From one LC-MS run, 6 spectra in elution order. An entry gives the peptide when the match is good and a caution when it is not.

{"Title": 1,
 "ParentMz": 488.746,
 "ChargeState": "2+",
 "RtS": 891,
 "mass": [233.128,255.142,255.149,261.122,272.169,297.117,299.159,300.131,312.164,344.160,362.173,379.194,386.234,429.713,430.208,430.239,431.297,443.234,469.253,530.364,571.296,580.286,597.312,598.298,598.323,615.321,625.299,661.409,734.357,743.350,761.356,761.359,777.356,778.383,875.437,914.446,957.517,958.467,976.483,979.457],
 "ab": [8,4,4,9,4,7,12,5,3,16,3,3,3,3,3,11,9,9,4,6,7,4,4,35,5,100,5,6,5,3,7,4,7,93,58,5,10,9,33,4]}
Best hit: no reliable match

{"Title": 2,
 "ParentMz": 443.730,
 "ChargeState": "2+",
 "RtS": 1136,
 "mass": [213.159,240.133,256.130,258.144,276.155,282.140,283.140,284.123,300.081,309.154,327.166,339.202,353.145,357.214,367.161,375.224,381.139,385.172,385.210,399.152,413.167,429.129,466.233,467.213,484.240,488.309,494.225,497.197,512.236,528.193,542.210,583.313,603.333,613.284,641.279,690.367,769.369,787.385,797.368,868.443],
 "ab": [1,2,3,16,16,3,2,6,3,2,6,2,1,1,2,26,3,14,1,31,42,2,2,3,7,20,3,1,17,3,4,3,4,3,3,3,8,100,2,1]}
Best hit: unknown

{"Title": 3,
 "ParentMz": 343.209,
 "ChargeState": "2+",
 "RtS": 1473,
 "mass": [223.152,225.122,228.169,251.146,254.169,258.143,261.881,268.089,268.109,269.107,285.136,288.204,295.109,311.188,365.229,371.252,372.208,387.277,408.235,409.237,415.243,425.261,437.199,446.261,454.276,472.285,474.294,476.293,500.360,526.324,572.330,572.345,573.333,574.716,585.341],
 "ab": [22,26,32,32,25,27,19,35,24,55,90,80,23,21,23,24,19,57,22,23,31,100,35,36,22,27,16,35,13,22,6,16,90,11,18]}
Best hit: no confident match

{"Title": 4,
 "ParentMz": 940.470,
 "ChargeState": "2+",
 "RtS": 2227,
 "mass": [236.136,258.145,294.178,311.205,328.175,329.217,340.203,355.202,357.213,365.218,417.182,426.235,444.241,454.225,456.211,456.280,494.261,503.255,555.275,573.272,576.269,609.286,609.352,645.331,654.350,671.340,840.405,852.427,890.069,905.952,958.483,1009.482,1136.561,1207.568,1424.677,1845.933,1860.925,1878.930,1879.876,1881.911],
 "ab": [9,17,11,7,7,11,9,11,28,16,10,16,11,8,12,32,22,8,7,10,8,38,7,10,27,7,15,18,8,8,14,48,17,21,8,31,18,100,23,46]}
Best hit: unknown

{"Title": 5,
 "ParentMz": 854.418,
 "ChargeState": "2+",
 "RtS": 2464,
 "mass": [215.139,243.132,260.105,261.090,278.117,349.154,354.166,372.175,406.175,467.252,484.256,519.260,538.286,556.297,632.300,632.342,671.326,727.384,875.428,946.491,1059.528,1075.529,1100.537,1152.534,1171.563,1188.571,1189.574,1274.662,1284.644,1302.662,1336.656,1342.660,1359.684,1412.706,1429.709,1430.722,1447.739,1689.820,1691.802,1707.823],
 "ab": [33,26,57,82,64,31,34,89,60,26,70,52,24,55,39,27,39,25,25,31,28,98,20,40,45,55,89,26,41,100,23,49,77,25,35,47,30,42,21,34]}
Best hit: unknown

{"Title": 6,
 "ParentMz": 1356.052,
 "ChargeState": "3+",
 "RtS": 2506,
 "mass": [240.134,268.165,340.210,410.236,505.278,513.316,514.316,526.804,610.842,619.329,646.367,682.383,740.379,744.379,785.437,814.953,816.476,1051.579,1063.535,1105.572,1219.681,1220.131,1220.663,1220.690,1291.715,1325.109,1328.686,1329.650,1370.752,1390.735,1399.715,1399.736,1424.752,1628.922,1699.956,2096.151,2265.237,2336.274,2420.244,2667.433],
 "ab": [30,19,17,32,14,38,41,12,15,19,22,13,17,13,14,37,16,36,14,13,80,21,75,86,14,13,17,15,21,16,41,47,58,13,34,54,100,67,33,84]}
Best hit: no peptide assigned

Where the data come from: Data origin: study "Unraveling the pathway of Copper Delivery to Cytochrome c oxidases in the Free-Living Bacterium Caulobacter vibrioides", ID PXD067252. This one is from Caulobacter vibrioides NA1000. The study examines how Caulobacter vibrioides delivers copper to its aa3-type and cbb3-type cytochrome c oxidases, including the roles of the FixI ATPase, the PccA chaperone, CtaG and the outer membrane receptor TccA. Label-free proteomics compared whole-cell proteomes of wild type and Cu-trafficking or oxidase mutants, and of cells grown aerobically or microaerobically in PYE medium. Sample details: strain: NA1000; material: whole cells. Digested with trypsin. Data were collected on timsTOF Pro.